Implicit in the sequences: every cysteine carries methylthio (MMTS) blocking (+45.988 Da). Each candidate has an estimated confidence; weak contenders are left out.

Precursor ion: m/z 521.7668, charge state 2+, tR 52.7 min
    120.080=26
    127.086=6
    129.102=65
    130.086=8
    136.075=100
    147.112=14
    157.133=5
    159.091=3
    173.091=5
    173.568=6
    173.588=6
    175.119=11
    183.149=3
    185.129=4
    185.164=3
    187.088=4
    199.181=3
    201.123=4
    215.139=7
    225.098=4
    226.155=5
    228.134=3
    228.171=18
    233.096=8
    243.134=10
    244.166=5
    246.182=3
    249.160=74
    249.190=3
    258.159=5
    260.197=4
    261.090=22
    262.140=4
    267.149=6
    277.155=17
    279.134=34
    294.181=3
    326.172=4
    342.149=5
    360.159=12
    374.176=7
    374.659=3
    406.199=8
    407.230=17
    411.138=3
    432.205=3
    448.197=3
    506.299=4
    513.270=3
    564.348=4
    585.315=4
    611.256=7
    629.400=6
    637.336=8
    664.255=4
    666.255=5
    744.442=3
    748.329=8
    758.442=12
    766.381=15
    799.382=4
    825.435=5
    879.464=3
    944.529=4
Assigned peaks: 279.134 y2, 407.230 y3, 506.299 y4, 637.336 y5, 766.381 y6, 879.464 y7, 277.155 b2, 406.199 b3, 249.160 a2, 215.139 int LE-28, 226.155 int KP, 228.171 int VK, 233.096 int EM-28, 243.134 int LE, 261.090 int EM, 342.149 int EMV-18, 360.159 int EMV, 374.176 int LEM, 136.075 immonium Y
Ranked matches: {"YLEMVKPY": "99%"}
Mods: none | Calculated mass: 1041.5205 Da | Precursor mass error: -1.4 ppm | Share of listed intensity explained: 55% | Bond coverage: 6 of 7 | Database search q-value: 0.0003 | Specificity: one end was not made by the enzyme | Order not shown by the fragments: P7-Y8

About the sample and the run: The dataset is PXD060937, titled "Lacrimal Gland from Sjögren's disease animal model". In terms of species, the sample is from Mus musculus. Cleavage enzyme: trypsin. Run on Orbitrap Fusion ETD, fragmented with HCD.